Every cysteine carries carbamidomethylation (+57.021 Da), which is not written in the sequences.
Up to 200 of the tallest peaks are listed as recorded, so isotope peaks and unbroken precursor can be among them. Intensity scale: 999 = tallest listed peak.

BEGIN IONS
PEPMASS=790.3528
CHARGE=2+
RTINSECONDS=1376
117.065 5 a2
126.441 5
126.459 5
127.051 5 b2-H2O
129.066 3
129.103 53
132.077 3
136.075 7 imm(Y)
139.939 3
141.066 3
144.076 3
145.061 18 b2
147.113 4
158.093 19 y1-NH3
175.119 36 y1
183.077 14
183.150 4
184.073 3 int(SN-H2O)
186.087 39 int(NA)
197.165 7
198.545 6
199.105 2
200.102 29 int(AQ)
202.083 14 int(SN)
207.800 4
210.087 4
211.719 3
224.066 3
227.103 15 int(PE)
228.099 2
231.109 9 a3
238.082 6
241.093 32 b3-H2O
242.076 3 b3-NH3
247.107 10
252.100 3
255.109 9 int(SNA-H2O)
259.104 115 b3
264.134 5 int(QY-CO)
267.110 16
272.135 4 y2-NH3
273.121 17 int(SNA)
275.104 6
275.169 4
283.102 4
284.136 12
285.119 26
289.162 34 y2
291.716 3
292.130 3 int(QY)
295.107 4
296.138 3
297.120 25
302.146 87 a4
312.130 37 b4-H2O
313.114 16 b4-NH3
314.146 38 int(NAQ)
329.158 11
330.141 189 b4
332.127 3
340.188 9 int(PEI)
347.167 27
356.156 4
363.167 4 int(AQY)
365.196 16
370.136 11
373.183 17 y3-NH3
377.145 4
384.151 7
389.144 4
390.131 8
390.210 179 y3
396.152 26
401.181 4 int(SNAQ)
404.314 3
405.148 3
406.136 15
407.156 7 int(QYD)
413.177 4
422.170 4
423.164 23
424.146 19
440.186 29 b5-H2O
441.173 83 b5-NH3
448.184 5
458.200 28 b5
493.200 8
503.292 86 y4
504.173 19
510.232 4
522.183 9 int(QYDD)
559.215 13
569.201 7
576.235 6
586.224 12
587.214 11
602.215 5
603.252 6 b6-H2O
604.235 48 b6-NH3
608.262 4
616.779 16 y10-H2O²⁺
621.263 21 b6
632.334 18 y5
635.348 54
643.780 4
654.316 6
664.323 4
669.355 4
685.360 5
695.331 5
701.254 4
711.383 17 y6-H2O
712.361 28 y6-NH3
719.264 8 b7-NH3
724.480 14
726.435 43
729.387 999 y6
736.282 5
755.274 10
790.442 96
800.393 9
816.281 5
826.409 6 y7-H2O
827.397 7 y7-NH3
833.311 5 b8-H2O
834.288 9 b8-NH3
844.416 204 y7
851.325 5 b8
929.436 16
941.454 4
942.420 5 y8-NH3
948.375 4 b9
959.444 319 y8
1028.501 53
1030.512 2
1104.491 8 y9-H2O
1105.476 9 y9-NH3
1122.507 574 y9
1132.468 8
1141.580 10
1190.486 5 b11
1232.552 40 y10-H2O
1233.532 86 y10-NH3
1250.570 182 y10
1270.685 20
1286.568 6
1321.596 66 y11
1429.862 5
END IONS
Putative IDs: {"GSNAQYDDPEITNR": 0.99}
PTMs: none | Formula: C64H98N20O27 | Calculated monoisotopic mass: 1578.6910 Da | Intensity explained: 81% | Protein: Spindle pole body component (SMACR_05568, A0A8S8ZCX8) | Location: 587-600

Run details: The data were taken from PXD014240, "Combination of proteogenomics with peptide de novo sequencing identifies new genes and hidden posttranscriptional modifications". The origin of the sample is Sordaria macrospora. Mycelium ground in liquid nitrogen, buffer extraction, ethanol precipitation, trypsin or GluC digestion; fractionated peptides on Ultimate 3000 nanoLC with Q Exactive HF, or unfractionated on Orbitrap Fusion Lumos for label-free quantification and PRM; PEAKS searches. Sample conditions: strain: R19027 (wild type); genotype: wild type; genome: PRJNA391581; material: mycelium; time: 7 days; medium: BMM liquid medium; method: trypsin digestion, pH 8. Cleaved with trypsin.